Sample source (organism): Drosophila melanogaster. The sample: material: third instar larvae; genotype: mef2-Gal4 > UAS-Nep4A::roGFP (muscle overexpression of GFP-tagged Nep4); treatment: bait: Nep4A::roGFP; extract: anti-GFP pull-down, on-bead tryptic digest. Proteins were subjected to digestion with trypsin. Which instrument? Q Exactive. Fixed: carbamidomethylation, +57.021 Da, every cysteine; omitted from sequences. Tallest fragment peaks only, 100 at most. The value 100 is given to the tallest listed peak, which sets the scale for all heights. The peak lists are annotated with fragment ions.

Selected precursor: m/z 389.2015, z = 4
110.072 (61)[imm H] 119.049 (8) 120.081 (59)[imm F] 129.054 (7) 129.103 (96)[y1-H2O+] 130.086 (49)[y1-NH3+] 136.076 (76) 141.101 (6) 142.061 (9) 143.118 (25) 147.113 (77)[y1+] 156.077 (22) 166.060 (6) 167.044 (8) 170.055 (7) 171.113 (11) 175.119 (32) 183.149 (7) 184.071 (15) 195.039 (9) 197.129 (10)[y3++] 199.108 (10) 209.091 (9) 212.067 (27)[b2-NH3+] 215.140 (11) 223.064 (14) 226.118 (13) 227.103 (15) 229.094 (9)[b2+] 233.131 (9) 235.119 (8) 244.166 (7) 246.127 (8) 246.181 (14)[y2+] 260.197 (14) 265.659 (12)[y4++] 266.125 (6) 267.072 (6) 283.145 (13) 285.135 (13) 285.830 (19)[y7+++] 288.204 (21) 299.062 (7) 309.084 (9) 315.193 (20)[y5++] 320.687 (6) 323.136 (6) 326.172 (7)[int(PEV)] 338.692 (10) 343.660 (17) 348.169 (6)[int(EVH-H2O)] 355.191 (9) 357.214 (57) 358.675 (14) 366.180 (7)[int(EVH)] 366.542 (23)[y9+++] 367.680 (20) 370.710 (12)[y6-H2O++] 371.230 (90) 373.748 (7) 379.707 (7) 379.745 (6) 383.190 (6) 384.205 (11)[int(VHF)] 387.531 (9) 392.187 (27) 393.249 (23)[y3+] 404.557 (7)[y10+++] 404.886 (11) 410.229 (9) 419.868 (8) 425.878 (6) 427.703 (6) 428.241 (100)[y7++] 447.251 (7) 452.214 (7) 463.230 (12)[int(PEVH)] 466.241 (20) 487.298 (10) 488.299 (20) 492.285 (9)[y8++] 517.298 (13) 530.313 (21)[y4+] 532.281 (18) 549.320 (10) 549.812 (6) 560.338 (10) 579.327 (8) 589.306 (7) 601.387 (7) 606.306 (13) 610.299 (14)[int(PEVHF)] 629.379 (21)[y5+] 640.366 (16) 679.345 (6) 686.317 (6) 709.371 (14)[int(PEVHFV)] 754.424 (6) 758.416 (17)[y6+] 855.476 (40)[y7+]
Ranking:
1. NNNNNKPEVHFVK [secure]
Chemical formula: C67H104N22O21
Precursor mass error: +1.4 ppm
Bond coverage: 11 of 12
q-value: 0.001